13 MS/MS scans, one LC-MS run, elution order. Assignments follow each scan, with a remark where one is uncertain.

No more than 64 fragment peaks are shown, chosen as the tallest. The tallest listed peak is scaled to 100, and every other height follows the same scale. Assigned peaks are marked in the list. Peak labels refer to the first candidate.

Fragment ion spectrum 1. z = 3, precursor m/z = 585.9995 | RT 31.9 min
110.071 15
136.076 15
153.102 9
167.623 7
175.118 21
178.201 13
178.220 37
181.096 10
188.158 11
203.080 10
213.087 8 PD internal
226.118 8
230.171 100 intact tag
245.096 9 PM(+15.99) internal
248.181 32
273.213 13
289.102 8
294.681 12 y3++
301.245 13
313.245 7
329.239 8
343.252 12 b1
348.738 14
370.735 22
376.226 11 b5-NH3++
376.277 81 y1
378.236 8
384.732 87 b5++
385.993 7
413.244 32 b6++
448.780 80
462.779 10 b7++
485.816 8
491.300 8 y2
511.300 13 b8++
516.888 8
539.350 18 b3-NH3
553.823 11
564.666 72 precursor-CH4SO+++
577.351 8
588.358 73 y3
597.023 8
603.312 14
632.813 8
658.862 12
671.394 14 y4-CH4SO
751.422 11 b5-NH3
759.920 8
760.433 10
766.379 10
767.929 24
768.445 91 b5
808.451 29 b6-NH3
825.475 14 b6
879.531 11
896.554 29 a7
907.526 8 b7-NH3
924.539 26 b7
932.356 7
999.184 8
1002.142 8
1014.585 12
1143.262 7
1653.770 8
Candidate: (+229.16)-LGRPDGVPM(+15.99)PDK(+229.16) [99%]
Elemental formula: C71[13C]8H132N18[15N]2O22S; Protein's organism: Mus musculus

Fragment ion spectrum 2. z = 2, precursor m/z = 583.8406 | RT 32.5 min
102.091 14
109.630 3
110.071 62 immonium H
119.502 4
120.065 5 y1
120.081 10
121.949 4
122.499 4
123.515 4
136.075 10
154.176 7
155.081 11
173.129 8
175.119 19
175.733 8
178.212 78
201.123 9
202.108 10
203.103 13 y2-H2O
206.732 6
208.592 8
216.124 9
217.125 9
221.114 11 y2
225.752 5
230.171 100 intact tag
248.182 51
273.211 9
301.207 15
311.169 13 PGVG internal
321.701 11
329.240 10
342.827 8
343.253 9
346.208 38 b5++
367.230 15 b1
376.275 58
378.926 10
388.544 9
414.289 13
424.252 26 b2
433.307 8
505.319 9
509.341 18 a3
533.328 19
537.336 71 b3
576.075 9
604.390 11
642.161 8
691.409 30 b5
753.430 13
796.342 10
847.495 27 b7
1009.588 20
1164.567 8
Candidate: (+229.16)-HGLPGVGVTT [99%]
Elemental formula: C49[13C]4H88N13[15N]O15; Protein's organism: Mus musculus

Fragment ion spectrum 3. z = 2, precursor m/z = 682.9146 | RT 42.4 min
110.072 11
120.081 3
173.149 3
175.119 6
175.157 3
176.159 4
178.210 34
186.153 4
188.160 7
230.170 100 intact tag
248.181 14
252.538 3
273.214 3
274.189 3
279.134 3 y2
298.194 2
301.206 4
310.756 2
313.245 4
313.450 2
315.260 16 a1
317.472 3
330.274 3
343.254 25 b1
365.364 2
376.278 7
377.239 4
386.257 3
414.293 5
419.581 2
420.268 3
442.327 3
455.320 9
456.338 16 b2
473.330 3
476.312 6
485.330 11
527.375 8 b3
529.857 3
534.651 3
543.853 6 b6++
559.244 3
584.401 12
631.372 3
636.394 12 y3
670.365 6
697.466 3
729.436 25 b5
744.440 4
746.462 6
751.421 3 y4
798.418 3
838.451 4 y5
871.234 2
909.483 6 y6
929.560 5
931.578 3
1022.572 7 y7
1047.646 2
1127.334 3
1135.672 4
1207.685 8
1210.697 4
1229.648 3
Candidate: (+229.16)-ILASDK(+229.16)PY [99%]
Elemental formula: C58[13C]8H107N11[15N]2O17; Protein's organism: Mus musculus

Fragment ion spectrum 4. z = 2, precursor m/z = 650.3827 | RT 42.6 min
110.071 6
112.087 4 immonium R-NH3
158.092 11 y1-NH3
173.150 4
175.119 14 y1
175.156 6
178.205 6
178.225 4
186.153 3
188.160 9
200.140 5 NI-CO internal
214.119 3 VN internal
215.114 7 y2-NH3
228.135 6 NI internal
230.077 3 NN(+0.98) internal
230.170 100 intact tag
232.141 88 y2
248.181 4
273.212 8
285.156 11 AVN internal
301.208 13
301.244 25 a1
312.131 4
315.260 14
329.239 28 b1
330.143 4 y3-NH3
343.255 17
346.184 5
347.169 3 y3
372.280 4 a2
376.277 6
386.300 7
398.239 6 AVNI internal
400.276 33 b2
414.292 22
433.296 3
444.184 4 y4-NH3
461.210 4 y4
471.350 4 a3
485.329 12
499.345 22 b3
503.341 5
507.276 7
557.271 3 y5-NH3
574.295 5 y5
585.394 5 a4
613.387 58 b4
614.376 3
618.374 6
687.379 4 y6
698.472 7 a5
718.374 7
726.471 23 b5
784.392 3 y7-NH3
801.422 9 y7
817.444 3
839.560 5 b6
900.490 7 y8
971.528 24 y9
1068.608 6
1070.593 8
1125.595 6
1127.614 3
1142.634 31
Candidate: (+229.16)-VAVNILNN(+0.98)GR [99%]
Elemental formula: C53[13C]4H99N16[15N]O17; Protein's organism: Mus musculus

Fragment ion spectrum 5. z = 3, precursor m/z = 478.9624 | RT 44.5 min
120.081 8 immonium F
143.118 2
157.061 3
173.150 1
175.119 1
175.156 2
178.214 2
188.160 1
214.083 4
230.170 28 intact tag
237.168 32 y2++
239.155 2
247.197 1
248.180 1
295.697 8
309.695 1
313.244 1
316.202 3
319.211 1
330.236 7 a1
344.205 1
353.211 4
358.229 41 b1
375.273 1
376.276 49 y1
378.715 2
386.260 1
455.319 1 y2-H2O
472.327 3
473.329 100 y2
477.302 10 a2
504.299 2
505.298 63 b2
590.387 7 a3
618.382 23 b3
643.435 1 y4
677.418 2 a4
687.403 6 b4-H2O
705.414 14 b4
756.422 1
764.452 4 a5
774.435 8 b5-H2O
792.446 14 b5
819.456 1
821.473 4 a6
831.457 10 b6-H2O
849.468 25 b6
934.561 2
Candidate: (+229.16)-QFISSGLPK(+229.16) [99%]
Elemental formula: C61[13C]8H113N13[15N]2O17; Protein's organism: Mus musculus

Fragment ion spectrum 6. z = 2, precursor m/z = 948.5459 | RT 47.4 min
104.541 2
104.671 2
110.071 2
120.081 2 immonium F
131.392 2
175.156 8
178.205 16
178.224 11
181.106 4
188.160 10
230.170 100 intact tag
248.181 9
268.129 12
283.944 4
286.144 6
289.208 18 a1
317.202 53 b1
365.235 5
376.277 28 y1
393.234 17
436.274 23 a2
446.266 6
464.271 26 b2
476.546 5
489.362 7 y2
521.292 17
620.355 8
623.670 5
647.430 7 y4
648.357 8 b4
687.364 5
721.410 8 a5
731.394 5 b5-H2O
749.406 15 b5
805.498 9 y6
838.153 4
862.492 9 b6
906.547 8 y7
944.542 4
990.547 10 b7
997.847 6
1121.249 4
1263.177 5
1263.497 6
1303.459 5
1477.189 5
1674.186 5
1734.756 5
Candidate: (+229.16)-SFPSTLQTGTGTLK(+229.16) [99%]
Elemental formula: C79[13C]8H144N18[15N]2O26; Protein's organism: Mus musculus

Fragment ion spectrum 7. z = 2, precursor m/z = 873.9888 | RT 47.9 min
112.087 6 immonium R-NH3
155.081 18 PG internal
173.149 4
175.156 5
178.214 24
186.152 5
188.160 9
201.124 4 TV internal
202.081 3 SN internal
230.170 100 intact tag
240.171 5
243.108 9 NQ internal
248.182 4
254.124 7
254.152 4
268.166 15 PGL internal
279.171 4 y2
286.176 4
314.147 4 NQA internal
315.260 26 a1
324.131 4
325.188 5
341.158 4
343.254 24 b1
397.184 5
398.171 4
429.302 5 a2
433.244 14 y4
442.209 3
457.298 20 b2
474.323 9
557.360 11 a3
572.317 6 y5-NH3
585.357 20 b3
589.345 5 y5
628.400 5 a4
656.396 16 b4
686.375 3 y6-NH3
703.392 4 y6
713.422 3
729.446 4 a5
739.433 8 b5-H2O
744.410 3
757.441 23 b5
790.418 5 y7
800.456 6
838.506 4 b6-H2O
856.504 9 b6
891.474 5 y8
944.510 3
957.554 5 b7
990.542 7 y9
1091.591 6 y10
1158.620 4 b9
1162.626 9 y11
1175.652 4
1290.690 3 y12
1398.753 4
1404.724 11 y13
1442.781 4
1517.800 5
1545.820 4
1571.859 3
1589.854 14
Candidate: (+229.16)-LNQATVTSNRPGLF [99%]
Elemental formula: C74[13C]4H128N21[15N]O23

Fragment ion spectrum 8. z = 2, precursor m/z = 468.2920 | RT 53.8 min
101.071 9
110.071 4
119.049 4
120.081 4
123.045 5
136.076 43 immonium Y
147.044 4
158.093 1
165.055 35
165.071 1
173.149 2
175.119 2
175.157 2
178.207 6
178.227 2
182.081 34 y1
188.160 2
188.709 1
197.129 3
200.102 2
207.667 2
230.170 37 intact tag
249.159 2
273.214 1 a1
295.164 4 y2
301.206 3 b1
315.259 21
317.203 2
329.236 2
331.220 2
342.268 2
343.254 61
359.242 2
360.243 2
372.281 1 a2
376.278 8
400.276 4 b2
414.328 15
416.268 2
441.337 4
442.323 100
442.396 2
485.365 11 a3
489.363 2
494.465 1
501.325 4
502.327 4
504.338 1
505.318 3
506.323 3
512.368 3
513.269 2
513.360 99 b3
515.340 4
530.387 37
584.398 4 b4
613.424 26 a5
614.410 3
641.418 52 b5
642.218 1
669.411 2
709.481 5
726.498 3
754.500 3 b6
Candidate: (+229.16)-AVLAGIY [95%]
Elemental formula: C42[13C]4H75N8[15N]O11

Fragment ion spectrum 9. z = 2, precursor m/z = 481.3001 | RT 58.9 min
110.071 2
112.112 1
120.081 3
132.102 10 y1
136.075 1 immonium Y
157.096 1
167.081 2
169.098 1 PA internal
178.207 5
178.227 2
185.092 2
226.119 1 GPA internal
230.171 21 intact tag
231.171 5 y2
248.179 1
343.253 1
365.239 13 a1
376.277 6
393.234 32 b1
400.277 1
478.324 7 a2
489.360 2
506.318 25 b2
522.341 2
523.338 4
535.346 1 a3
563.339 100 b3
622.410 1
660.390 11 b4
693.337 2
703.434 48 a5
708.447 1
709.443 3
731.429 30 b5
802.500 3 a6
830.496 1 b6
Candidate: (+229.16)-YLGPAVL [99%]
Elemental formula: C44[13C]4H77N8[15N]O11; Protein's organism: Mus musculus

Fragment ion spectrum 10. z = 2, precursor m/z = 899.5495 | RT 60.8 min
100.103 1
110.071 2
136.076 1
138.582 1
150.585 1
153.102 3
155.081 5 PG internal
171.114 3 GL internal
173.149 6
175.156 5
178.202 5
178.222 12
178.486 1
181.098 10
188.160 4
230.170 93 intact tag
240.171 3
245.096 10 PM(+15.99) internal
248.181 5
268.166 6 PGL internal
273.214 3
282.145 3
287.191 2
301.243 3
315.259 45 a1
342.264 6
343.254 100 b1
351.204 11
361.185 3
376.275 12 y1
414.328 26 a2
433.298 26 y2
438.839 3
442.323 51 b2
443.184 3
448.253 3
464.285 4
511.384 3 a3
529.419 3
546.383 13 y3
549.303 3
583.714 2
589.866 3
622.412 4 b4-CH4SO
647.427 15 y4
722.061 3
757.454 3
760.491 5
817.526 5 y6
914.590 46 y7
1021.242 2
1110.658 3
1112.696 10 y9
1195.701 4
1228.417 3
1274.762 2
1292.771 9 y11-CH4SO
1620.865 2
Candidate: (+229.16)-LVPM(+15.99)PTPGLTLGK(+229.16) [98%]
Elemental formula: C77[13C]8H146N16[15N]2O21S; Protein's organism: Mus musculus

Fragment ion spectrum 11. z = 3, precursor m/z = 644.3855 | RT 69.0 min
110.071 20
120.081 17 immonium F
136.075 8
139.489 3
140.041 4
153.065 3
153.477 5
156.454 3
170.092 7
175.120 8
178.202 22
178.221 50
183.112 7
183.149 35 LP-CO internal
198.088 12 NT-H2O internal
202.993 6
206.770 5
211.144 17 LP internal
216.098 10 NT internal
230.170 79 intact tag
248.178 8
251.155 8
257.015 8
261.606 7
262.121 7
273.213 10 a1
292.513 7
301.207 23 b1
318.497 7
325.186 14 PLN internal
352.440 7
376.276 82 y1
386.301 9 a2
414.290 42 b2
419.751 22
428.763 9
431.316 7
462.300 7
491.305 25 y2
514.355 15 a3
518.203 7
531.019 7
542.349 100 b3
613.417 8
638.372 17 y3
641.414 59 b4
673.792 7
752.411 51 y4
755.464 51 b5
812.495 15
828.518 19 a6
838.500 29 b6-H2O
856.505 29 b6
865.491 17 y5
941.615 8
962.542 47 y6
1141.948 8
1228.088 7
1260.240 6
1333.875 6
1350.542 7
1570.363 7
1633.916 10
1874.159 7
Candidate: (+229.16)-ALQVNTLPLNFDK(+229.16) [99%]
Elemental formula: C83[13C]8H149N19[15N]2O24; Protein's organism: Mus musculus

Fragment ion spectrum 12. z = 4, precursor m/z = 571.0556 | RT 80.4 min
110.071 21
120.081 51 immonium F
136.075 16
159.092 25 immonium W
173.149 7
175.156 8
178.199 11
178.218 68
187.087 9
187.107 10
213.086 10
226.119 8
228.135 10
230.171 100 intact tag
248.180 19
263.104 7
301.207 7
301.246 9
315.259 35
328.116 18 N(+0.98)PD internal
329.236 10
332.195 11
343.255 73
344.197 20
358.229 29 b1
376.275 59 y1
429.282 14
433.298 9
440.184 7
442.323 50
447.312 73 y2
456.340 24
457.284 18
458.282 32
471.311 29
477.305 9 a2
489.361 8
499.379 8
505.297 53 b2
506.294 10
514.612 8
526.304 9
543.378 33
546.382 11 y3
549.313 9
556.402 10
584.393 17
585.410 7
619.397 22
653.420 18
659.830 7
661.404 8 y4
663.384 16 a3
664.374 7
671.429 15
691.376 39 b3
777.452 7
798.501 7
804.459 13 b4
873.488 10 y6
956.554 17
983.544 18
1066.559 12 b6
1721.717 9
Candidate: (+229.16)-QFWIFDVQN(+0.98)PDDVAK(+229.16) [50%]; or (+229.16)-QFWIFDVQNPDDVAK(+229.16) picked at isotope +1 [25%]; or (+229.16)-QFWIFDVQ(+0.98)NPDDVAK(+229.16) [10%]
Protein's organism: Mus musculus

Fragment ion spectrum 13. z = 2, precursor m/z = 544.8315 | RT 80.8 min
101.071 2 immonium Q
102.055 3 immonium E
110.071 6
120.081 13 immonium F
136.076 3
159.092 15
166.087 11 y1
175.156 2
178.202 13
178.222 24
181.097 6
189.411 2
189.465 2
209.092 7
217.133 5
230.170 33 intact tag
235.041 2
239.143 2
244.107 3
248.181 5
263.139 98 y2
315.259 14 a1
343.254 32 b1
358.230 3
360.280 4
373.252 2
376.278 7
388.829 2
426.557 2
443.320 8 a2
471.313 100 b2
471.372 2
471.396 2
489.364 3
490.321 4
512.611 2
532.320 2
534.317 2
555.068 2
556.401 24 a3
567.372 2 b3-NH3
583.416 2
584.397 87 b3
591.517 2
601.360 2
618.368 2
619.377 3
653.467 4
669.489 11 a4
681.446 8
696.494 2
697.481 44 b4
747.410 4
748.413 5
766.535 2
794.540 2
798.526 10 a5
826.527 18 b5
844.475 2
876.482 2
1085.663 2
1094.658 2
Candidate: (+229.16)-LQLLEPF [95%]
Elemental formula: C50[13C]4H86N9[15N]O13; Protein's organism: Mus musculus

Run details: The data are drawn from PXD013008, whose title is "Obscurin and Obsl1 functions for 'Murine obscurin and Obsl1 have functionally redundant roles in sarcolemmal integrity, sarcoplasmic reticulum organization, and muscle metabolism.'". The material is from Mus musculus. Experimental condition: run type: fraction series; material: soleus muscle. Protease for the digest: trypsin. Instrument = LTQ Orbitrap Elite; fragmentation = HCD.